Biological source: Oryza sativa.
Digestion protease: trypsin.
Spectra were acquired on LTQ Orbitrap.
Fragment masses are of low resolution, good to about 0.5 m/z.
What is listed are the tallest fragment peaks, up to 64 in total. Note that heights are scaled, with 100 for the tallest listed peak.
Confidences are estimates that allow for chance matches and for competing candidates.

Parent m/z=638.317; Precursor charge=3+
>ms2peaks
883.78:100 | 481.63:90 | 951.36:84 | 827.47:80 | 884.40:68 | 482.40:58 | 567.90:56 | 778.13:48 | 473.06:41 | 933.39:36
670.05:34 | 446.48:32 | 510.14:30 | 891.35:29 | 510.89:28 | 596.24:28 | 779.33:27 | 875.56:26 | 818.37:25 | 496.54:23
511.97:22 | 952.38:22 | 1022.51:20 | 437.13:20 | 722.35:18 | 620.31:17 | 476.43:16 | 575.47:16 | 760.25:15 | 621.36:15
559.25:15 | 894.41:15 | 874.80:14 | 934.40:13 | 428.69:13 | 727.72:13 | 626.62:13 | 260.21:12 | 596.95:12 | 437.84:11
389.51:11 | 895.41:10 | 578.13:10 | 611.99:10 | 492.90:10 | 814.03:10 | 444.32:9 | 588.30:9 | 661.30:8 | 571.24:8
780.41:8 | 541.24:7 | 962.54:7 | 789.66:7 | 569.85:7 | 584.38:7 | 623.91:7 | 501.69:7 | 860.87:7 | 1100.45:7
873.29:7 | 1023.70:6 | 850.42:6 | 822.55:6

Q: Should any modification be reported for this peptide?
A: No modification to report.

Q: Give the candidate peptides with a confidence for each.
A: DHPNNLSLAGDGFDTVIK
Conf.: 0.99

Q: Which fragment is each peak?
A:
- y2 +IK, 260.21
- y6, 722.35
- y7 +G, 779.33
- y8 +D, 894.41
- y9 +G, 951.36
- y9²⁺, 476.43
- y10 +A, 1022.51
- y12²⁺ +SL, 611.99
- b5, 578.13
- b7²⁺ +LS, 389.51
- b8 +L, 891.35
- b8²⁺, 446.48
- b9 +A, 962.54
- b9²⁺, 481.63
- b10²⁺ +G, 510.14
- b11²⁺ +D, 567.90
- b12²⁺ +G, 596.24
- b13²⁺ +F, 670.05
- b14²⁺ +D, 727.72
- b16²⁺ +TV, 827.47
- b17²⁺ +I, 883.78
- b7-H2O, 760.25
- b8-H2O, 873.29
- b16-H2O²⁺, 818.37
- b17-H2O²⁺, 874.80
- b15²⁺ or b7, 778.13
- y7 13C, 780.41
- y8 13C, 895.41
- y9 13C, 952.38
- y10 13C, 1023.70

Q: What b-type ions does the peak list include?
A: b5, b7, b8, b9, b10, b11, b12, b13, b14, b16 and b17.

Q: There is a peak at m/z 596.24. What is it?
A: Ion: b12²⁺. m/z: 596.24. Corresponds to the first 12 residues (DHPNNLSLAGDG), charge 2+.